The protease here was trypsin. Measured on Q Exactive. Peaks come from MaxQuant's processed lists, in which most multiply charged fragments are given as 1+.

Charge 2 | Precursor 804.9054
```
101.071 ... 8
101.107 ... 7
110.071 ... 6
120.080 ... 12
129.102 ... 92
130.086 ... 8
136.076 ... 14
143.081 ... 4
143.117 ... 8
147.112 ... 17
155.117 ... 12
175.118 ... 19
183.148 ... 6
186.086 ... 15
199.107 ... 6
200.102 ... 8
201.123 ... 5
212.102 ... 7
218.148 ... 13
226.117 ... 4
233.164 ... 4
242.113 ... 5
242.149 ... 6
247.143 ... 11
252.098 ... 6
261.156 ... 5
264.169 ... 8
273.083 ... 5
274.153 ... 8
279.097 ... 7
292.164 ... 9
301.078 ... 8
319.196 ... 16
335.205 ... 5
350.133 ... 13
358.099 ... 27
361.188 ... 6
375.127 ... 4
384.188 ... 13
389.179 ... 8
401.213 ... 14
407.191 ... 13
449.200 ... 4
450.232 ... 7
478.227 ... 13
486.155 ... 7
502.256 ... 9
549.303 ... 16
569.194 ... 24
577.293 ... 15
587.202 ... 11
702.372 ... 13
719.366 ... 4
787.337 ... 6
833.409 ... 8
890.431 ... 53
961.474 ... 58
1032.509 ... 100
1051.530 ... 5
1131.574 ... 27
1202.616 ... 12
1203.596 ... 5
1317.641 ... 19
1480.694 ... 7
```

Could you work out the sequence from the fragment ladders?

For precursor m/z 804.9054 and charge 2+: neutral mass 1607.796 Da.

y-ion series, C-terminus onward, starting at 19.018 (water plus a proton):
y1 175.118: +156.100 = R
y3 401.213: +226.095 = a gap consistent with E + P
y4 502.256: +101.043 = T
y6 702.372: +200.116 = a gap consistent with L/I + S, or T + V
y7 833.409: +131.037 = M
y8 890.431: +57.022 = G
y9 961.474: +71.043 = A
y10 1032.509: +71.035 = A
y11 1131.574: +99.065 = V
y12 1202.616: +71.042 = A
y13 1317.641: +115.025 = D
y14 1480.694: +163.053 = Y
MH+ exceeds the last y ion by 128.11, corresponding to K

b ladder (N-terminus first), start = proton (1.007):
b2 292.164: +291.157 = a gap consistent with K + Y
b3 407.191: +115.027 = D
b4 478.227: +71.036 = A
b5 577.293: +99.066 = V
b7 719.366: +142.073 = possibly A + A

Sequence with mass gaps: KYDAVAAGM(200.116 Da)T(226.095 Da)R.

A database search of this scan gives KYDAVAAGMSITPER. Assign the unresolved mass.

Gap 200.116 -> SI (200.116)
Gap 226.095 -> PE (226.095)
Total: 1607.798 Da calculated, 1607.796 Da from the precursor.

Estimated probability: 99%
Interpreted peaks: 101.107 -> a1, 136.076 -> Y immonium, 143.081 -> internal-AA, 175.118 -> y1, 199.107 -> internal-TP, 200.102 -> internal-AAG, 201.123 -> internal-SI, 242.149 -> internal-AVA, 264.169 -> a2, 274.153 -> b2-H2O, 279.097 -> internal-YD, 292.164 -> b2, 350.133 -> internal-YDA, 384.188 -> y3-NH3, 389.179 -> b3-H2O, 401.213 -> y3, 407.191 -> b3, 449.200 -> internal-YDAV, 450.232 -> a4, 478.227 -> b4, 502.256 -> y4, 549.303 -> a5, 577.293 -> b5, 702.372 -> y6, 719.366 -> b7, 833.409 -> y7, 890.431 -> y8, 961.474 -> y9, 1032.509 -> y10, 1131.574 -> y11, 1202.616 -> y12, 1317.641 -> y13, 1480.694 -> y14